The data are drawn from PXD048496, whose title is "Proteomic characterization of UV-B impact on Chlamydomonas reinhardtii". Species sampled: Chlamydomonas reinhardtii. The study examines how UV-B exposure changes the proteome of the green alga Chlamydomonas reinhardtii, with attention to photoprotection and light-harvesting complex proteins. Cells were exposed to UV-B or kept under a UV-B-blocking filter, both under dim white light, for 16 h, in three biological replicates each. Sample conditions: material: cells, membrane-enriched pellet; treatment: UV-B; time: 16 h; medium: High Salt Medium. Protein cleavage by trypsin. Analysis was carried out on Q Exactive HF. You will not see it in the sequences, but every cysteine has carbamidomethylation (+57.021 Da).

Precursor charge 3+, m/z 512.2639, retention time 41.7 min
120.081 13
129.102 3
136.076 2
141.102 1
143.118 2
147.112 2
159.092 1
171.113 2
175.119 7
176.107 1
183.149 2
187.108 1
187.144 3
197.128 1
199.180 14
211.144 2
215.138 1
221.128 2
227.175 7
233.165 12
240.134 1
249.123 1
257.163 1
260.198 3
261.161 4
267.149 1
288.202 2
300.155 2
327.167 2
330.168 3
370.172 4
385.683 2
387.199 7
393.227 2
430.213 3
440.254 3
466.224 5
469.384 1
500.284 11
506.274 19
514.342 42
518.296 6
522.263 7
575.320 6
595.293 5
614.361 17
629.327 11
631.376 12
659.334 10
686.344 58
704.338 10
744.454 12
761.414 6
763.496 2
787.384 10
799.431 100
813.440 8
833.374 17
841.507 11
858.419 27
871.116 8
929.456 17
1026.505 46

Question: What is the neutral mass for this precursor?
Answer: The m/z less the proton mass (1.00728), all multiplied by 3, is 1533.770 Da.

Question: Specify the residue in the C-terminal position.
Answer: Arginine (R).

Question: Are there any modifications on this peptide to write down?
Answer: Nope.

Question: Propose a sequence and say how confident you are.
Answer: FLFTPAAQHEFAR (99%)

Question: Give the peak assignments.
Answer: 120.081 is Imm-F, 175.119 is y1, 233.165 is a2, 240.134 is int(PAA), 261.161 is b2, 330.168 is y5++, 385.683 is y6-NH3++, 393.227 is y3, 522.263 is y4, 659.334 is y5, 787.384 is y6, 858.419 is y7, 929.456 is y8, 1026.505 is y9

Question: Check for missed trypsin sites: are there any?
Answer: No.